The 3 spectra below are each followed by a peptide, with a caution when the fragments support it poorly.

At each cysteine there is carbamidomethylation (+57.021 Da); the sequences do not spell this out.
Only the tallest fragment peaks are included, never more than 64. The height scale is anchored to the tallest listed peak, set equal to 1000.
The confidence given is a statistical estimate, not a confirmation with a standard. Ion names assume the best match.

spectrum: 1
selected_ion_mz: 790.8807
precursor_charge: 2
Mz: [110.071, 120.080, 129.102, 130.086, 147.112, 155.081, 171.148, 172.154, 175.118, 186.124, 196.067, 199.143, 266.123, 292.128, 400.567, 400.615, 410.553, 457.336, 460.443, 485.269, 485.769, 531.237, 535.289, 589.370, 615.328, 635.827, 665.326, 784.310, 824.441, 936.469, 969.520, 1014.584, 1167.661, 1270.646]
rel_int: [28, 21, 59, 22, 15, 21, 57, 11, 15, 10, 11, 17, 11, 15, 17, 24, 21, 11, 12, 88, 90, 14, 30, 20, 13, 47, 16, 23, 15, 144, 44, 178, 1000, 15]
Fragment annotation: 120.080: imm F | 129.102: y1-H2O | 130.086: y1-NH3 | 147.112: y1 | 186.124: y2-H2O | 531.237: b5 | 936.469: y8
First choice: LTDNSNQFQTEVGK, tentative

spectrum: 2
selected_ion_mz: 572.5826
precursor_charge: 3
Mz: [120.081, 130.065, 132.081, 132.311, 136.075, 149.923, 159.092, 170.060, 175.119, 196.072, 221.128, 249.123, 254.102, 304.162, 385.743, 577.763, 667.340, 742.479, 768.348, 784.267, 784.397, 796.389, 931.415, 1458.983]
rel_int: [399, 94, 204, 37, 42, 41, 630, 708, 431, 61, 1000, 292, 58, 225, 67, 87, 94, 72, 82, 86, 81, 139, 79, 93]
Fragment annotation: 120.081: imm F | 159.092: imm W | 175.119: y1 | 304.162: y2 | 577.763: y9++
First choice: WM[+15.9949]IDSRDDFTEER, leaning

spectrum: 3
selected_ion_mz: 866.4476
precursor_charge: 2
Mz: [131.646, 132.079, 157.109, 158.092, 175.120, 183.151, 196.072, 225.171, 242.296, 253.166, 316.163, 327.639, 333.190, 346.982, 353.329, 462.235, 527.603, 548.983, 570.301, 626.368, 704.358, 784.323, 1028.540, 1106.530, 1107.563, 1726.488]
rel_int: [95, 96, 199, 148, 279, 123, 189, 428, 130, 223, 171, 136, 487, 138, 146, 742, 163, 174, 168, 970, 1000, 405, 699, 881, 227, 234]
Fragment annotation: -
First choice: unidentified

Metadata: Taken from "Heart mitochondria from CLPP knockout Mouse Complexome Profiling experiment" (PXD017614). Sample: Mus musculus. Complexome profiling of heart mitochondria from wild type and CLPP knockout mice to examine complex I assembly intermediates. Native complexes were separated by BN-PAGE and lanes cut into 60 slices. Cleavage enzyme: trypsin. The instrument was Q Exactive. Fragment m/z values are singly charged equivalents where a charge could be assigned, and as recorded otherwise.